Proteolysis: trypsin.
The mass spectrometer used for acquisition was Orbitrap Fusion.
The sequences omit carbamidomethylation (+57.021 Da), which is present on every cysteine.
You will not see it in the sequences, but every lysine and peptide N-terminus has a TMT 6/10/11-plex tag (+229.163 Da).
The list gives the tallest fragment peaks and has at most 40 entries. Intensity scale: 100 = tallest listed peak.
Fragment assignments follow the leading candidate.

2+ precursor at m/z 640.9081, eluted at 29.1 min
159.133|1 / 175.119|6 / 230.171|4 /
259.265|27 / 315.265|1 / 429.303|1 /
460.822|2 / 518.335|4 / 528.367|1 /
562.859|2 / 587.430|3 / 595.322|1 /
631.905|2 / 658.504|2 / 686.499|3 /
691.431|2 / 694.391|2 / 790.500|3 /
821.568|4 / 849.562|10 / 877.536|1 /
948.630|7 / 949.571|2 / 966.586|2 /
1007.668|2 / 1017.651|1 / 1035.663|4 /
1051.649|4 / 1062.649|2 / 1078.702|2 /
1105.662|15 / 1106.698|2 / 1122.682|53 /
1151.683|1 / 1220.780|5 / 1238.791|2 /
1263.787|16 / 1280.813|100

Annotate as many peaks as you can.
| m/z | ion |
|---|---|
| 175.119 | y1 +R |
| 595.322 | y5 |
| 694.391 | y6 +V |
| 587.430 | b1 +K |
| 686.499 | b2 +V |
| 849.562 | b3 +Y |
| 948.630 | b4 +V |
| 1035.663 | b5 +S |
| 518.335 | b5^2 |
| 1106.698 | b6 +A |
| 1017.651 | b5-H2O |
| 658.504 | a2 |
| 821.568 | a3 |
| 1007.668 | a5 |
| 1078.702 | a6 |
| 631.905 | precursor-H2O^2 |
| 1280.813 | precursor |
| 230.171 | whole tag |

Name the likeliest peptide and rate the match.
KVYVSAR 99%

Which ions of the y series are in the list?
y1, y5 and y6.

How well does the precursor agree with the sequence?
m/z calculated: 640.9082. Resulting error: -0.1 ppm.

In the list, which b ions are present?
b1, b2, b3, b4, b5 and b6.

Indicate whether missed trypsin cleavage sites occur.
Yes, 1; the enzyme did not cut after K1.